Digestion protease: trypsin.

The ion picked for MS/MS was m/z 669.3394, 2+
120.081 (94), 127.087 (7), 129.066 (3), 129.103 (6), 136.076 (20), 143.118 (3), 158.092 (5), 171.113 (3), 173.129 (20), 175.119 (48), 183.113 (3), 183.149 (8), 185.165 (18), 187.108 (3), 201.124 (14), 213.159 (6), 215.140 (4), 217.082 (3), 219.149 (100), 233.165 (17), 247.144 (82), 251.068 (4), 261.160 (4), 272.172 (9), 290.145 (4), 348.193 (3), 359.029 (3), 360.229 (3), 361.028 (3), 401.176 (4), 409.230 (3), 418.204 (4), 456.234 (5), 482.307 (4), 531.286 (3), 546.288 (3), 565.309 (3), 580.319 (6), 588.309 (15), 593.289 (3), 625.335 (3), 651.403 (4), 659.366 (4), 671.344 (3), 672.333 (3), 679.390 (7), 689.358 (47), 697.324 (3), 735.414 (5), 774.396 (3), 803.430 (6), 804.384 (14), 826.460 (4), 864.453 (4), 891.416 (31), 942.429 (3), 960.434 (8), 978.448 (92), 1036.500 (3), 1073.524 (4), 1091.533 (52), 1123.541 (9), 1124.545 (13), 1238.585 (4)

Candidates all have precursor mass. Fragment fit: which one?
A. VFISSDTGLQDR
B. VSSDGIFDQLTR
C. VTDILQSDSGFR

VFISSDTGLQDR, candidate A. b and y ions matched in the spectrum: 12 for A, 3 for B and 3 for C.

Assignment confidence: near certain
Ion assignments: 175.119: y(1) | 290.145: y(2) | 418.204: y(3) | 531.286: y(4) | 588.309: y(5) | 689.358: y(6) | 804.384: y(7) | 891.416: y(8) | 978.448: y(9) | 1091.533: y(10) | 247.144: b(2) | 360.229: b(3) | 158.092: y(1)-NH3 | 401.176: y(3)-NH3 | 671.344: y(6)-H2O | 672.333: y(6)-NH3 | 960.434: y(9)-H2O | 1073.524: y(10)-H2O | 219.149: a(2) | 143.118: int GL-CO | 171.113: int GL | 173.129: int IS-CO | 183.113: int IS-H2O | 201.124: int IS | 217.082: int DT | 233.165: int FI-CO | 261.160: int FI | 348.193: int FIS | 120.081: immonium F